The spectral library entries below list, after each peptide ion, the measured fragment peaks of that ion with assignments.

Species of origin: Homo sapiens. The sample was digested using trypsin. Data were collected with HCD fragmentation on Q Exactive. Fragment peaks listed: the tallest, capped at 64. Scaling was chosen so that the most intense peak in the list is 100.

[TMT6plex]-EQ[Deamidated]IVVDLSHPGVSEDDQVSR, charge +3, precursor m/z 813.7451
101.612 = 2,
110.071 = 100 (immonium H),
112.087 = 2 (immonium R-NH3),
120.081 = 2,
132.061 = 2,
136.075 = 2,
155.081 = 11 (int. PG),
156.076 = 2,
158.092 = 2 (y1-NH3+),
175.118 = 10 (y1+),
179.092 = 2,
183.112 = 1 (int. LS-H2O),
197.103 = 4 (int. SH-CO),
201.123 = 2 (int. LS),
215.102 = 3 (int. VD),
225.098 = 3 (int. SH),
226.154 = 2,
230.169 = 11 (intact tag),
235.118 = 5 (int. HP),
244.092 = 1 (int. DQ),
245.123 = 2 (y2-NH3+),
248.179 = 4,
254.149 = 3 (int. PGV),
262.151 = 3 (y2+),
298.139 = 2,
331.217 = 2 (a1+),
333.188 = 2,
343.253 = 4,
359.212 = 5 (b1+),
376.275 = 4,
460.260 = 2 (a2+),
471.266 = 2 (y4-H2O+),
472.246 = 2 (y4-NH3+),
488.255 = 15 (b2+),
489.278 = 17 (y4+),
573.343 = 4 (a3+),
585.249 = 2 (int. PGVSED),
594.776 = 5 (y11++),
601.338 = 25 (b3+),
602.296 = 4,
604.303 = 13 (y5+),
612.306 = 2,
654.301 = 2 (y12-H2O++),
672.412 = 3 (a4+),
687.388 = 2,
694.869 = 3 (b11-NH3++),
700.279 = 3,
700.406 = 31 (b4+),
715.380 = 7,
719.329 = 4 (y6+),
771.481 = 2 (a5+),
799.474 = 13 (b5+),
848.371 = 2 (y7+),
909.496 = 3,
914.500 = 42 (b6+),
935.403 = 12 (y8+),
1027.585 = 11 (b7+),
1034.472 = 4 (y9+),
1086.622 = 2 (a8+),
1091.493 = 15 (y10+),
1096.607 = 11 (b8-H2O+),
1114.616 = 10 (b8+),
1170.534 = 5 (y11-H2O+),
1188.545 = 45 (y11+)
Estimated probability: 0.99

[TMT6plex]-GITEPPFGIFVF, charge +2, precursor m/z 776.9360
102.055 = 2 (immonium E),
103.054 = 1,
110.071 = 3,
114.284 = 2,
120.080 = 63 (immonium F),
136.075 = 2,
143.117 = 4 (int. GI-CO),
155.080 = 2,
166.085 = 4 (y1+),
167.117 = 2,
171.112 = 2 (int. GI),
217.132 = 3 (int. PF-CO),
219.148 = 18,
230.168 = 5 (intact tag),
233.164 = 2 (int. IF-CO),
245.127 = 2 (int. PF),
247.143 = 6 (y2-H2O+),
261.158 = 2 (int. IF),
265.153 = 5 (y2+),
287.189 = 3 (b1+),
288.201 = 2,
291.221 = 2,
302.148 = 7 (int. PFG),
306.680 = 4,
314.184 = 6,
318.179 = 3 (int. FGI),
341.209 = 5,
342.179 = 3 (int. PPF),
342.200 = 1,
355.206 = 6,
364.211 = 22,
371.205 = 1,
372.278 = 4 (a2+),
376.273 = 3,
387.238 = 2,
399.200 = 23 (int. PPFG),
400.273 = 11 (b2+),
403.731 = 3,
412.737 = 11,
457.295 = 2,
473.327 = 2 (a3+),
483.311 = 3 (b3-H2O+),
484.288 = 10,
486.272 = 2,
501.320 = 12 (b3+),
505.776 = 2,
512.284 = 5 (int. PPFGI),
514.782 = 8,
568.324 = 2,
586.338 = 2,
602.367 = 13 (a4+),
612.351 = 6 (b4-H2O+),
629.360 = 6,
630.362 = 100 (b4+),
709.403 = 1 (b5-H2O+),
727.414 = 20 (b5+),
943.540 = 5 (a7+),
971.534 = 10 (b7+),
1000.559 = 2 (a8+),
1010.542 = 2 (b8-H2O+),
1027.555 = 3,
1028.555 = 53 (b8+),
1113.643 = 3 (a9+),
1141.640 = 6 (b9+)
Estimated probability: 0.99

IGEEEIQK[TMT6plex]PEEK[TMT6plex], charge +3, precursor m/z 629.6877
101.071 = 9 (immonium Q),
102.055 = 31 (immonium E),
110.072 = 8,
136.076 = 9,
143.118 = 5 (a2+),
147.113 = 4,
159.076 = 7 (int. GE-CO),
171.113 = 23 (b2+),
173.092 = 5,
176.159 = 4,
187.071 = 27 (int. GE),
188.159 = 4,
195.076 = 4,
201.087 = 9,
215.139 = 4,
223.107 = 4,
229.166 = 5,
230.170 = 100 (intact tag),
231.097 = 6 (int. EE-CO),
241.081 = 15 (int. EE-H2O),
248.180 = 16,
251.102 = 4,
258.145 = 6,
259.092 = 22 (int. EE),
275.171 = 4,
298.103 = 4 (int. GEE-H2O),
300.155 = 12 (b3+),
313.243 = 10,
315.259 = 4,
316.113 = 14 (int. GEE),
330.270 = 7,
343.254 = 10,
370.123 = 4,
376.275 = 23 (y1+),
386.260 = 11,
411.188 = 4 (b4-H2O+),
429.198 = 5 (b4+),
445.155 = 10 (int. GEEE),
469.296 = 4,
471.313 = 12,
486.323 = 18 (int. QK[TMT6plex]),
505.318 = 20 (y2+),
514.318 = 7,
533.257 = 4,
544.334 = 4,
544.839 = 30 (y5++),
558.241 = 5 (b5+),
572.359 = 4,
599.407 = 10 (int. IQK[TMT6plex]),
599.860 = 4 (y6-H2O++),
600.355 = 25 (y6-NH3++),
608.868 = 20 (y6++),
634.362 = 11 (y3+),
665.410 = 17 (y7++),
701.403 = 6,
728.450 = 5 (int. EIQK[TMT6plex]),
729.930 = 9 (y8++),
731.413 = 96 (y4+),
794.453 = 8 (y9++),
859.470 = 4,
887.485 = 14 (y11++),
931.547 = 6,
1042.578 = 4,
1043.559 = 7
Estimated probability: 0.99

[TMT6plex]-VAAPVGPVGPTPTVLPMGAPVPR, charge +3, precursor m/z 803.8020
102.055 = 17,
110.071 = 10,
120.081 = 9,
136.075 = 17,
155.081 = 31 (int. GP),
169.133 = 26 (int. PV-CO),
171.112 = 19 (int. PT-CO),
175.118 = 22 (y1+),
181.096 = 24 (int. PT-H2O),
185.091 = 11,
197.128 = 11 (int. PV),
199.107 = 23 (int. PT),
213.086 = 23,
226.154 = 12,
230.169 = 25 (intact tag),
246.155 = 22,
254.149 = 14 (int. PVG),
255.144 = 16 (y2-NH3+),
256.128 = 13 (int. GPT),
272.171 = 10 (y2+),
280.164 = 20 (int. PTV-H2O),
282.107 = 13,
284.686 = 12,
298.175 = 22 (int. PTV),
300.118 = 10,
301.242 = 9 (a1+),
329.237 = 16 (b1+),
357.158 = 10 (int. PMGA),
359.212 = 14,
400.274 = 29 (b2+),
468.291 = 15 (y4+),
471.312 = 95 (b3+),
503.255 = 12,
568.365 = 10 (b4+),
587.322 = 60,
596.350 = 12 (y6+),
616.339 = 15,
639.438 = 13 (a5+),
667.432 = 43 (b5+),
700.406 = 23,
724.453 = 95 (b6+),
727.388 = 9 (y7+),
769.427 = 18,
779.402 = 20,
787.438 = 22,
824.441 = 100 (y8+),
850.438 = 9,
892.579 = 20 (a8+),
916.479 = 32,
920.574 = 28 (b8+),
937.460 = 10,
937.527 = 22 (y9+),
938.473 = 14,
977.596 = 21 (b9+),
1036.591 = 13 (y10+),
1052.496 = 12,
1137.641 = 10 (y11+),
1149.548 = 23,
1150.552 = 26,
1234.694 = 49 (y12+),
1259.618 = 11,
1260.620 = 12,
1432.793 = 16 (y14+),
1489.814 = 9 (y15+)
Estimated probability: 0.99